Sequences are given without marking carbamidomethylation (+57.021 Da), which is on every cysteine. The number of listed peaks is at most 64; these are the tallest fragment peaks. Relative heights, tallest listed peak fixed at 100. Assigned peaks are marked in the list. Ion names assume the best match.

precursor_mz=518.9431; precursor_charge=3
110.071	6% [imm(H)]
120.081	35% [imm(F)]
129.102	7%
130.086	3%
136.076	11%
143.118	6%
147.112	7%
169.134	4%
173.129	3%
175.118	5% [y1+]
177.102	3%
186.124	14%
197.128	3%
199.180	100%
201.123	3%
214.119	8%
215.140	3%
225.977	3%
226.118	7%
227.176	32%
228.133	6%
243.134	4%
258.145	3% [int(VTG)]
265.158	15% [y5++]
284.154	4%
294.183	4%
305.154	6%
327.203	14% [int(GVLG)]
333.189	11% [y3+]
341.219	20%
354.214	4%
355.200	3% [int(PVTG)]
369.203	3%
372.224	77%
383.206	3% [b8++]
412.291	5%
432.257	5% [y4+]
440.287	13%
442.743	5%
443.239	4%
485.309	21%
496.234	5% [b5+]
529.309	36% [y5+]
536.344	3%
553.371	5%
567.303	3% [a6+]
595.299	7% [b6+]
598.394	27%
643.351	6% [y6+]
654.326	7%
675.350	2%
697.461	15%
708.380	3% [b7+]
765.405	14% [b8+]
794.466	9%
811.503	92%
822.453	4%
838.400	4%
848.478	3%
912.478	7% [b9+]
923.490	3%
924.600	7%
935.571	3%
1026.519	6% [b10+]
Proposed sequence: PGFHGVLGFNPVTGR
Est. probability: 99%
Chemical formula: C72H107N21O18; Precursor mass error: -1.8 ppm; Explained intensity: 24%; Cleavages seen: 9 of 14; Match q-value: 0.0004; Measured neutral mass: 1553.807 Da; Residues whose order the peaks leave open: P1-G5, T13-G14

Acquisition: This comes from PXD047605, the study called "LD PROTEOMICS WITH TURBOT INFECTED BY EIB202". Sample from Scophthalmus maximus. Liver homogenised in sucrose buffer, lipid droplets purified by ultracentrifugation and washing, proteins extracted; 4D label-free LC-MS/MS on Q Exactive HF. Sample details: material: liver lipid droplets; time: 48 hours post-injection; treatment: PBS injection (control). Digestion of the proteins employed trypsin. Mass spectrometer Q Exactive HF, fragmentation HCD.